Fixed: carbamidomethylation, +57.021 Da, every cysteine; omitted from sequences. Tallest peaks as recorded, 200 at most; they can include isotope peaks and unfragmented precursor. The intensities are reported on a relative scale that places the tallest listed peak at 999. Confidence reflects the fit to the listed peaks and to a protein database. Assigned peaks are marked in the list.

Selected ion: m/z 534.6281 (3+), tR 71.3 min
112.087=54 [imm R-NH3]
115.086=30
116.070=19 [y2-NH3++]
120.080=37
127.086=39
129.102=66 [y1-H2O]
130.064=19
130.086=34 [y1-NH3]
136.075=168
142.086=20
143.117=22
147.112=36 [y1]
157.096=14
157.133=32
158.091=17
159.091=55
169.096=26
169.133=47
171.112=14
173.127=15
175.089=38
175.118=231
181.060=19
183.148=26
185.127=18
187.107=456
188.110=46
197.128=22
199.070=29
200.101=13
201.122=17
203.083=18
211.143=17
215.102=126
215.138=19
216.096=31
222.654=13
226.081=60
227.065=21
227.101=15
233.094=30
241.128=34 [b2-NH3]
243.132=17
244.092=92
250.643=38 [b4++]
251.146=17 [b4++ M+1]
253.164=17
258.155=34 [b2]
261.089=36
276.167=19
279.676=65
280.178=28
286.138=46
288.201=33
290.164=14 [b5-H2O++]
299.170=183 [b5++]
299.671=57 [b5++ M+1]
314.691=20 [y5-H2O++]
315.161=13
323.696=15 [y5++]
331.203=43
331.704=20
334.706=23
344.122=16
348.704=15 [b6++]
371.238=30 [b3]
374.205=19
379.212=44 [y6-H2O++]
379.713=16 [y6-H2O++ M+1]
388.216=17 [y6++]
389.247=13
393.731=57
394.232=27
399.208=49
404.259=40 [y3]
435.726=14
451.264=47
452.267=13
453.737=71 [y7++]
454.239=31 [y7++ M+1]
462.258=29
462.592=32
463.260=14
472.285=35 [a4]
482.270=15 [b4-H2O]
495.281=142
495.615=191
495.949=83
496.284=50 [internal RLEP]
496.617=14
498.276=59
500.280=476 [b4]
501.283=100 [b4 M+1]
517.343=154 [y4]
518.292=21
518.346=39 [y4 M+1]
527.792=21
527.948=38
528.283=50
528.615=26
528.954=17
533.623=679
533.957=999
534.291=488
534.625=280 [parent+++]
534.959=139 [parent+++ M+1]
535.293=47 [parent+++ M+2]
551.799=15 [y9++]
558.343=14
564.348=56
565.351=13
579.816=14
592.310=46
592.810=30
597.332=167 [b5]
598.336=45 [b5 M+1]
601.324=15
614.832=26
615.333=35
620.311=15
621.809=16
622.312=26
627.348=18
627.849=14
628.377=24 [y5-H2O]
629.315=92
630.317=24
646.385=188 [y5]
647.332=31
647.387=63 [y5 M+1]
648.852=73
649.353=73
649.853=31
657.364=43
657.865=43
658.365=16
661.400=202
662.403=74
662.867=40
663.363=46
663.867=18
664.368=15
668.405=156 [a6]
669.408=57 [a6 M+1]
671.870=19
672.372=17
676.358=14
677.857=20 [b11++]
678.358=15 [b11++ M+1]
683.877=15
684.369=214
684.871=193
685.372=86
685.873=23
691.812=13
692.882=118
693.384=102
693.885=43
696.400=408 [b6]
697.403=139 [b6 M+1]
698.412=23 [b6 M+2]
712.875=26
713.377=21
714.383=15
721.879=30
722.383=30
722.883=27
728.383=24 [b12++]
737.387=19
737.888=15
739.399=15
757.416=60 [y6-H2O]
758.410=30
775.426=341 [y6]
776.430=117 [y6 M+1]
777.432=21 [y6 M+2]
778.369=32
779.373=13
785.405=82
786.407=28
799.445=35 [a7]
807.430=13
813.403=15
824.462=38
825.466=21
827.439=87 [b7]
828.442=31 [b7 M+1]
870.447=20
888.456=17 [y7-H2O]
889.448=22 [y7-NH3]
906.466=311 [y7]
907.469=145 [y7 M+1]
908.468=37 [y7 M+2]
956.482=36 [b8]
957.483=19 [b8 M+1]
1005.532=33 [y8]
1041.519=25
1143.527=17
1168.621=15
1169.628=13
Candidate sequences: {"TRLEPVMEELRTK": 0.99}
Mods: none
Error: +1.1 ppm
Intensity explained: 38%
Bond coverage: 11 of 12
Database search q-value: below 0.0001
Observed mass: 1600.862 Da
Stretches of unproven order: T1-R2
Another precursor seems to contribute: DVALEREVENLRR, charge 3, m/z 533.62; its peaks: y1 175.118, b2 215.102, b3 286.138, y4 558.343, b7 813.403, b9 1041.519

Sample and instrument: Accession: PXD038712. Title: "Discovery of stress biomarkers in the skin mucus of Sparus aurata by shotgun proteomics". The analysed material came from Sparus aurata. Sample details: material: skin mucus; treatment: hypoxia. The sample was digested using trypsin. Measurements were performed with Q Exactive as the instrument.